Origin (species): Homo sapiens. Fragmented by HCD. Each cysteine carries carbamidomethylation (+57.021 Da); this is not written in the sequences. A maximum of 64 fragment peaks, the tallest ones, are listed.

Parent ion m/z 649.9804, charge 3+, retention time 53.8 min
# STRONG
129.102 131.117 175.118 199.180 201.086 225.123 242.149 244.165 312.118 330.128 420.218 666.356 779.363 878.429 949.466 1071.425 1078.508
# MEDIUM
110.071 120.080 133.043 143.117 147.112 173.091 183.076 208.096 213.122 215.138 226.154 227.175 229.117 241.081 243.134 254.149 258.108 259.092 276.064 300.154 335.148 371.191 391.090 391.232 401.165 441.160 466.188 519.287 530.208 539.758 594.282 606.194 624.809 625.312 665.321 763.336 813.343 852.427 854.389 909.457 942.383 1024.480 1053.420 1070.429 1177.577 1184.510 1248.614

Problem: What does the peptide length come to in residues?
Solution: The peptide has 18 residues.

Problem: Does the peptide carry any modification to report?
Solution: No, none.

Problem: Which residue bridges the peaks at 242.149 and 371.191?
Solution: The spacing of 129.042 matches glutamate (E), whose residue mass is 129.043.

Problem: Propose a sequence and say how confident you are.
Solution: LQEAEEAVEAVNAKCSSL
Certainty: high

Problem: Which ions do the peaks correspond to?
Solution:
  466.19 y4
  594.28 y5
  665.32 y6
  779.36 y7
  878.43 y8
  949.47 y9
  1078.51 y10
  539.76 y10++
  1177.58 y11
  1248.61 y12
  624.81 y12++
  242.15 b2
  371.19 b3
  225.12 b2-NH3
  300.15 int(EAV)
  312.12 int(EAE-H2O)
  330.13 int(EAE)
  401.17 int(AEEA)
  133.04 Imm-C(cam)
  625.31 y12++ 13C

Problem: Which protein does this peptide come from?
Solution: Myosin-7 (MYH7, P12883), residues 1397 to 1414.